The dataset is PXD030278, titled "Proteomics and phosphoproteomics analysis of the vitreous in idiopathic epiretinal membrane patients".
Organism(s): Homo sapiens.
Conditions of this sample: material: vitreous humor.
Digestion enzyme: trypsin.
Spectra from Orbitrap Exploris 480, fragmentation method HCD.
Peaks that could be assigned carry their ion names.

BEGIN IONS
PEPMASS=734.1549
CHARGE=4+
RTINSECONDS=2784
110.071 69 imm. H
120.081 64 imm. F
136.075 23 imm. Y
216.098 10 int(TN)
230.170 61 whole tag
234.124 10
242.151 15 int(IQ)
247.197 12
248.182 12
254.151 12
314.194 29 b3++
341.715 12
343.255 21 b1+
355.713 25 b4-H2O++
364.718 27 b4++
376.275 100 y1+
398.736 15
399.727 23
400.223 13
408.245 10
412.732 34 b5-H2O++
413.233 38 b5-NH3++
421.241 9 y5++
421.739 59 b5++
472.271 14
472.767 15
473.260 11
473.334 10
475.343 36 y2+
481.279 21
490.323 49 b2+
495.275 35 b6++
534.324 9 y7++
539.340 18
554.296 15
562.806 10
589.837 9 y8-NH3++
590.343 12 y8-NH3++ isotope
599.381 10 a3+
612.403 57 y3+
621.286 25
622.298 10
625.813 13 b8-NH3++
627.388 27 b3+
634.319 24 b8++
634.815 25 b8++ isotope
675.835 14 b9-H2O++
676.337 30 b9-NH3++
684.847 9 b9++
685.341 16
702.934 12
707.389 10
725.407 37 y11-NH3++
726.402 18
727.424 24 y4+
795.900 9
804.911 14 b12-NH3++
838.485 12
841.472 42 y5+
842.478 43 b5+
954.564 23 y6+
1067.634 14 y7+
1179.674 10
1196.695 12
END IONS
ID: (tmt)-LFHTNFYDTVGTIQLINDHVK(tmt)
Match confidence: 0.99
Alternatives: none close
Modifications: a TMT 6/10/11-plex tag on the N-terminus and a TMT 6/10/11-plex tag on K21; Monoisotopic mass: 2932.5853 Da; Intensity explained: 76%; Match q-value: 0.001; From protein: Kallistatin (SERPINA4, P29622); Position in protein: 167-187; Neutral mass: 2932.590 Da; Stretches of unproven order: Y7-D8, V10-Q14